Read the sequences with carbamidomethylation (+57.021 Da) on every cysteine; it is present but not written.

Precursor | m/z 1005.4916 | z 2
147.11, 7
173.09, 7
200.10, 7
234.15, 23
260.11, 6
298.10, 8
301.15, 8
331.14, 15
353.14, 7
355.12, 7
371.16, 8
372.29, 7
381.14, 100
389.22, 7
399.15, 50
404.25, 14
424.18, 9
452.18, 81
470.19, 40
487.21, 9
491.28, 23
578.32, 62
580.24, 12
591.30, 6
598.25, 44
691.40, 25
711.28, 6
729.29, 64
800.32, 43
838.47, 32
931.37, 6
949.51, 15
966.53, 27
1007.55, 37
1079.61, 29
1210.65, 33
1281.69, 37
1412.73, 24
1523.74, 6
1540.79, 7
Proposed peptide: [-17.0265]-QDATAQMAMLQFISSGLSK (99%)
PTMs: cyclisation to pyroglutamate on the N-terminus | Chemical formula: C86H140N22O29S2 | Intensity explained: 91% | Cleavages seen: 15 of 18 | Source protein: Aconitate hydratase, mitochondrial (ACO2, Q99798) | Protein positions: 99-117 | Organism: Homo sapiens | Measured neutral mass: 2008.969 Da
Ions assigned:
* 147.11 = y1
* 173.09 = internal AT
* 200.10 = internal AQ
* 234.15 = y2
* 260.11 = internal QM
* 298.10 = b3
* 301.15 = internal TAQ
* 331.14 = internal AQM
* 371.16 = a4
* 381.14 = b4-H2O
* 389.22 = internal LQF
* 399.15 = b4
* 404.25 = y4
* 452.18 = b5-H2O
* 470.19 = b5
* 491.28 = y5
* 578.32 = y6
* 580.24 = b6-H2O
* 598.25 = b6
* 691.40 = y7
* 711.28 = b7-H2O
* 729.29 = b7
* 800.32 = b8
* 838.47 = y8
* 931.37 = b9
* 949.51 = y9-NH3
* 966.53 = y9
* 1079.61 = y10
* 1210.65 = y11
* 1281.69 = y12
* 1412.73 = y13
* 1540.79 = y14

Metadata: The sample originates from Homo sapiens. Fragmentation method: HCD.